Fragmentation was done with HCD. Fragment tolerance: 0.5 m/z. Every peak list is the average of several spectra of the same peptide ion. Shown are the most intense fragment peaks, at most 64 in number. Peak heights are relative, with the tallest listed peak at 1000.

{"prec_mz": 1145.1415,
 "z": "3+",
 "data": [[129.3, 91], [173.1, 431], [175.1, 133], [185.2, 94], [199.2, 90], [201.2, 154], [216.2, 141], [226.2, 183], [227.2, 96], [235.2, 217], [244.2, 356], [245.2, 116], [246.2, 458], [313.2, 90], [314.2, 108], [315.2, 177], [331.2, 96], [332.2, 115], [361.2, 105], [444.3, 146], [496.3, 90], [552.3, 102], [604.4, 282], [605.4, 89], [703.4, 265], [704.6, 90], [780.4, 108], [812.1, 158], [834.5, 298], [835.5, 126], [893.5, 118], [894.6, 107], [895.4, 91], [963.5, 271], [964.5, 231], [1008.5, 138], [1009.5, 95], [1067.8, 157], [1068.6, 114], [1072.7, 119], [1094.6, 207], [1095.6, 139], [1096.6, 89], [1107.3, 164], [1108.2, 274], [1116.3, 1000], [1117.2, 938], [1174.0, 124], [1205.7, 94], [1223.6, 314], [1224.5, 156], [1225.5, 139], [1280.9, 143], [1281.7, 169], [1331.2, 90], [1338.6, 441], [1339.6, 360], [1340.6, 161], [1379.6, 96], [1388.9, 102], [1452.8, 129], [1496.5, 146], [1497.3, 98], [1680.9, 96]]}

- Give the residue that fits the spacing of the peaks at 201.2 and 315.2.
  That is a gap of 114.0, so it matches asparagine (N) (residue mass 114.0).

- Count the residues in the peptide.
  Length: 30 residues.

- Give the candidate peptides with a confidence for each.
  SLNESEDVDVDPHAMDNNIDEMEMVNEDAR (99%)

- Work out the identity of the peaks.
  - 173.1: a_2
- 175.1: y_1
- 201.2: b_2
- 246.2: y_2
- 315.2: b_3
- 361.2: y_3
- 444.3: b_4
- 604.4: y_5
- 605.4: y_5 13C
- 703.4: y_6
- 704.6: y_6 13C
- 834.5: y_7
- 835.5: y_7 13C
- 963.5: y_8
- 1067.8: y_18 2+
- 1094.6: y_9
- 1095.6: y_9 13C
- 1116.3: y_19 2+ or y_29 3+
- 1205.7: y_10-H2O
- 1223.6: y_10
- 1224.5: y_10 13C
- 1280.9: y_22 2+
- 1338.6: y_11
- 1339.6: y_11 13C

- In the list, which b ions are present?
  b2, b3 and b4.

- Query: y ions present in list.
  y1, y2, y3, y5, y6, y7, y8, y9, y10, y11, y18 and y22.